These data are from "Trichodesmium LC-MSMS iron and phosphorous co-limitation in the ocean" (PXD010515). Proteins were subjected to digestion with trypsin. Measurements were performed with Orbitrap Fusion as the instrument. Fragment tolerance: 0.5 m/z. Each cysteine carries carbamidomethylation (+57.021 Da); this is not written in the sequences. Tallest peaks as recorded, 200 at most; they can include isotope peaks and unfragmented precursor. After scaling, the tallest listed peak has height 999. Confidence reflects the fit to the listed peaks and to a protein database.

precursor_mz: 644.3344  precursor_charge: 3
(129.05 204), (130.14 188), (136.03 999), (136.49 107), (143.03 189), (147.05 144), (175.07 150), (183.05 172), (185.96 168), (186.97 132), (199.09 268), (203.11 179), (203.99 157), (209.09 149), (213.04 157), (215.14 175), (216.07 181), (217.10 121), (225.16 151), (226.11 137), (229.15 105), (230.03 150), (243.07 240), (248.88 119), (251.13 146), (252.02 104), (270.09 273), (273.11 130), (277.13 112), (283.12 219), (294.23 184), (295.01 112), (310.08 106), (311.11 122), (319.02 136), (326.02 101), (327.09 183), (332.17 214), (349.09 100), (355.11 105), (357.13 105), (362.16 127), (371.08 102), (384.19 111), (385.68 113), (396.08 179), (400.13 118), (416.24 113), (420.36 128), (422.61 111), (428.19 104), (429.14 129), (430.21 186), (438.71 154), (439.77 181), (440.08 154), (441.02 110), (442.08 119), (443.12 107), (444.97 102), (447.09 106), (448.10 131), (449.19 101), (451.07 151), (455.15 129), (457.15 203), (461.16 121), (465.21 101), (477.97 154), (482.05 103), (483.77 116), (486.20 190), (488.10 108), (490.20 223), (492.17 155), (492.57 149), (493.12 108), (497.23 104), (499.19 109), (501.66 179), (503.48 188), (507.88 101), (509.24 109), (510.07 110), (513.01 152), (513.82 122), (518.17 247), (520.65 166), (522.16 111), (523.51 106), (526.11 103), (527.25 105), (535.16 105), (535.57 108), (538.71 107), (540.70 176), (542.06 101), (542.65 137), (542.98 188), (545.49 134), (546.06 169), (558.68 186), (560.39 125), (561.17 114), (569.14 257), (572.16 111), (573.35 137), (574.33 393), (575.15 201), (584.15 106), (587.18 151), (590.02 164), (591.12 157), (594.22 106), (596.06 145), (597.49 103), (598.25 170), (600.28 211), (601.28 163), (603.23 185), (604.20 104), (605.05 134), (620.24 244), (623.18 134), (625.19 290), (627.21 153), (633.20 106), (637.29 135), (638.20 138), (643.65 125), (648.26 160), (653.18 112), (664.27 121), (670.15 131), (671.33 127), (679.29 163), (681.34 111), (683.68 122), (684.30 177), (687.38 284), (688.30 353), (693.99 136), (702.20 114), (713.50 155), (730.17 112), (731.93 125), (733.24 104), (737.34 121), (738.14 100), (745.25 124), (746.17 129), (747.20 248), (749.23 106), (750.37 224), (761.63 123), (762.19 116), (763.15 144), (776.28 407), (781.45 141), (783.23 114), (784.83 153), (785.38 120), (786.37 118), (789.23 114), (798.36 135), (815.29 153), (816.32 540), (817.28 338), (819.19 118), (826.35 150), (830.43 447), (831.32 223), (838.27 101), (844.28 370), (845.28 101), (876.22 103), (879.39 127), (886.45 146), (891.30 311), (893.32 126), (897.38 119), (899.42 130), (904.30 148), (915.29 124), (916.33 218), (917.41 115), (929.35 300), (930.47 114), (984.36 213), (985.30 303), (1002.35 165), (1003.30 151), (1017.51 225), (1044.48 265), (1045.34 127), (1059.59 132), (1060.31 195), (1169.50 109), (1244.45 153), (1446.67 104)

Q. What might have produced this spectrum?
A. M[Oxidation]SHISTGGGASLELLEGKK
Assignment confidence: 95%

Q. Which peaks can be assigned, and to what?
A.
y1 147.05
y3 332.17
b9 2+ 422.61
y4 461.16
b11 2+ 501.66
b5 572.16
y5 574.33
b14 2+ 679.29
y6 687.38
b7 730.17
y7 816.32
y7 isotope 817.28
b9 844.28
b9 isotope 845.28
b10 915.29
y8 929.35
y8 isotope 930.47
b11 1002.35
b13 1244.45
y15 1446.67

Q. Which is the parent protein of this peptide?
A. Phosphoglycerate kinase (pgk, Q10Z46), residues 370 to 388.

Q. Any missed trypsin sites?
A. 1 skipped, after K18.

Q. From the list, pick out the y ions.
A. y1, y3, y4, y5, y6, y7, y8 and y15.

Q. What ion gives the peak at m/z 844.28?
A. Identity of m/z 844.28: b9 - the first 9 residues (MSHISTGGG), charge 1+.